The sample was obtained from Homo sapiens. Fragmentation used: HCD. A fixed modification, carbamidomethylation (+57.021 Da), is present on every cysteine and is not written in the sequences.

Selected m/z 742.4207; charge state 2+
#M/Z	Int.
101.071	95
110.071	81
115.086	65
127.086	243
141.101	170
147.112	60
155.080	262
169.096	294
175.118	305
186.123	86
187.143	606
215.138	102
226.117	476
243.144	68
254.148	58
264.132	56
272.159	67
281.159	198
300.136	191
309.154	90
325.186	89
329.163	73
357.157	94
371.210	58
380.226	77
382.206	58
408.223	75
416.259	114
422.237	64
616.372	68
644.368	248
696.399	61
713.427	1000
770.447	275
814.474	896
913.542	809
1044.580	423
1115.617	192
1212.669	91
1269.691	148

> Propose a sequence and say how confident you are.
TLGPAMVTPGVATIR [near certain]

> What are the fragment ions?
- y1, 175.118
- y6, 616.372
- y7, 713.427
- y8, 814.474
- y9, 913.542
- y10, 1044.580
- y11, 1115.617
- y12, 1212.669
- y13, 1269.691
- b2, 215.138
- b3, 272.159
- y7-NH3, 696.399
- b3-H2O, 254.148
- b5-H2O, 422.237
- a2, 187.143
- GP-CO internal, 127.086
- PA-CO internal, 141.101
- GP internal, 155.080
- PA internal, 169.096
- GPA internal, 226.117
- PAM internal, 300.136
- PGVA internal, 325.186
- GPAM internal, 357.157

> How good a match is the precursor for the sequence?
A theoretical m/z of 742.4187 puts the error at +2.7 ppm.

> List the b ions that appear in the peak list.
b2 and b3.